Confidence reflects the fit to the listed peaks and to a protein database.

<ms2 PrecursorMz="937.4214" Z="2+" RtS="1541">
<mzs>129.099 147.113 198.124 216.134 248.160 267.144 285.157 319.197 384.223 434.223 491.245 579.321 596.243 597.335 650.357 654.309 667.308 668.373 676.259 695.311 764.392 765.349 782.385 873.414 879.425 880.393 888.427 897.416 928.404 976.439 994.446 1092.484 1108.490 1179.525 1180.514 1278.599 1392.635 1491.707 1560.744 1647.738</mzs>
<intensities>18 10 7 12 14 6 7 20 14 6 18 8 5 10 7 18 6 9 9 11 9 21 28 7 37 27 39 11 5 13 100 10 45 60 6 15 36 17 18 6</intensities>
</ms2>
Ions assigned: 147.11 [y1], 248.16 [y2], 319.20 [y3], 434.22 [y4], 491.25 [y5], 654.31 [y6], 994.45 [y9], 1108.49 [y10], 1179.53 [y11], 1278.60 [y12], 1392.64 [y13], 1491.71 [y14], 216.13 [b2], 596.24 [b5], 695.31 [b6], 880.39 [b8], 976.44 [y9-H2O], 198.12 [b2-H2O], 285.16 [b3-H3PO4], 384.22 [b4-H3PO4], 597.34 [b6-H3PO4], 668.37 [b7-H3PO4], 888.43 [precursor-H3PO4++], 676.26 [internal PDQYGD]
Proposed sequence: KSS(ph)VNVANPDQYGDATK - moderate, 70% / KS(ph)SVNVANPDQYGDATK - very weak, 20%

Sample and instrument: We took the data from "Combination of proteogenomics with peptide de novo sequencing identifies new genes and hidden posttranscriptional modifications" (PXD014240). Sample from Sordaria macrospora. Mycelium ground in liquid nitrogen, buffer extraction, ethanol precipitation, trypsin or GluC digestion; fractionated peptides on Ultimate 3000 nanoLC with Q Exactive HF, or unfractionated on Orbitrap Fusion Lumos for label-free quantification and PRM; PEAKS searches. Sample conditions: strain: R19027 (wild type); genotype: wild type; genome: PRJNA391581; material: mycelium; time: 7 days; medium: BMM liquid medium; method: trypsin digestion, pH 8. Protease used: trypsin.